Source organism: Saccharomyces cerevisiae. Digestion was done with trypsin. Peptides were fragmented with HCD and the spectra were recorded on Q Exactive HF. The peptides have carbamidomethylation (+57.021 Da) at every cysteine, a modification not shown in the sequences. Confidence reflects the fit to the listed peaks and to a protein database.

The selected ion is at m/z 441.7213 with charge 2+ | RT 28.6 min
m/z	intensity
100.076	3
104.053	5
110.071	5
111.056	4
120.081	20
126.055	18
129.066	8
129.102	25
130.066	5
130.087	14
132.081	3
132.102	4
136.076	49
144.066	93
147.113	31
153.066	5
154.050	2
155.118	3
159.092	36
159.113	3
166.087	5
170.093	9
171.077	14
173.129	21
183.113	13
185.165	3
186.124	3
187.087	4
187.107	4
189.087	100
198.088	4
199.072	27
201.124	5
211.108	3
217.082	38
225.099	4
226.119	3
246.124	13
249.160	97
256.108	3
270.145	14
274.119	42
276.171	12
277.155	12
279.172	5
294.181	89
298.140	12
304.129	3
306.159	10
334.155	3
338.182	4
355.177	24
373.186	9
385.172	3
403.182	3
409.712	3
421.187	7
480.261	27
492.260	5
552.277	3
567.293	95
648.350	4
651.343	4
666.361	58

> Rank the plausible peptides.
DTVSWFK (firm, 99%)

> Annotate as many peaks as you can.
189.087 (a2); 567.293 (y4); 294.181 (y2); 666.361 (y5); 274.119 (internal-SW); 217.082 (b2); 159.092 (immonium W); 147.113 (y1); 199.072 (b2-H2O); 480.261 (y3); 129.102 (y1-H2O); 355.177 (internal-VSW-H2O); 173.129 (internal-TV-CO); 120.081 (immonium F); 130.087 (y1-NH3); 183.113 (internal-TV-H2O); 246.124 (internal-SW-CO); 298.140 (b3-H2O); 277.155 (y2-NH3); 276.171 (y2-H2O); 306.159 (internal-WF-CO); 373.186 (internal-VSW); 421.187 (internal-SWF); 201.124 (internal-TV); 187.107 (internal-VS); 648.350 (y5-H2O); 334.155 (internal-WF); 256.108 (internal-SW-H2O); 385.172 (b4-H2O); 159.113 (internal-VS-CO); 403.182 (b4)

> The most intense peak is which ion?
m/z 189.087 is due to a2, that is, the first 2 residues (DT), charge 1+, minus CO.

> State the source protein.
Large ribosomal subunit protein uL5A (RPL11A, P0C0W9), residues 158 to 164; the same sequence is also encoded elsewhere (other genes: 1).